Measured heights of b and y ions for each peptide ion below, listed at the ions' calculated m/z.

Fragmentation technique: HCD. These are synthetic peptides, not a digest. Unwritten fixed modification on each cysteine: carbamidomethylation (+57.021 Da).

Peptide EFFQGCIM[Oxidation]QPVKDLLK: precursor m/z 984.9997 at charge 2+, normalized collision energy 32
147.113 410 y1
260.197 370 y2
277.118 709 b2
373.281 280 y3
424.187 90 b3
488.308 320 y4
616.403 380 y5
709.381 200 y12^2+
812.524 999 y7
846.944 410 y14^2+
940.583 90 y8
1087.618 400 y9
1360.733 110 y11
1417.754 639 y12

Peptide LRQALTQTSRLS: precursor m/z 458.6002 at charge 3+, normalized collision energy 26
106.050 70 y1
199.629 20 b3^2+
219.134 30 y2
235.148 170 b4^2+
270.192 50 b2
282.161 120 y5^2+
291.690 150 b5^2+
342.214 549 b6^2+
346.190 100 y6^2+
375.235 70 y3
396.714 130 y7^2+
398.251 100 b3
406.243 90 b7^2+
456.767 60 b8^2+
462.267 480 y4
469.288 659 b4
563.315 999 y5
578.333 50 b10^2+
582.372 689 b5
634.875 30 b11^2+
683.420 180 b6
691.373 370 y6
792.421 160 y7
811.478 60 b7

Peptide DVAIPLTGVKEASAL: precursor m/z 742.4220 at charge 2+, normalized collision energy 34
132.102 40 y1
203.139 40 y2
215.103 679 b2
286.140 999 b3
399.224 40 b4
543.314 40 y11^2+
618.346 110 y6
717.414 20 y7
774.436 40 y8
875.483 90 y9
988.567 20 y10
1085.620 330 y11

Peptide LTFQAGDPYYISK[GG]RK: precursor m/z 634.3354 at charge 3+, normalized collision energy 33
147.113 30 y1
215.139 150 b2
303.214 30 y2
373.238 20 y5^2+
454.769 50 y6^2+
490.266 10 b4
536.301 50 y7^2+
545.352 40 y3
561.303 10 b5
584.827 999 y8^2+
632.384 250 y4
642.341 70 y9^2+
670.852 190 y10^2+
706.370 440 y11^2+
745.468 210 y5
770.399 120 y12^2+
843.934 110 y13^2+
894.457 40 y14^2+
908.531 220 y6
1071.595 70 y7
1168.647 320 y8
1283.674 30 y9
1340.696 50 y10
1411.733 50 y11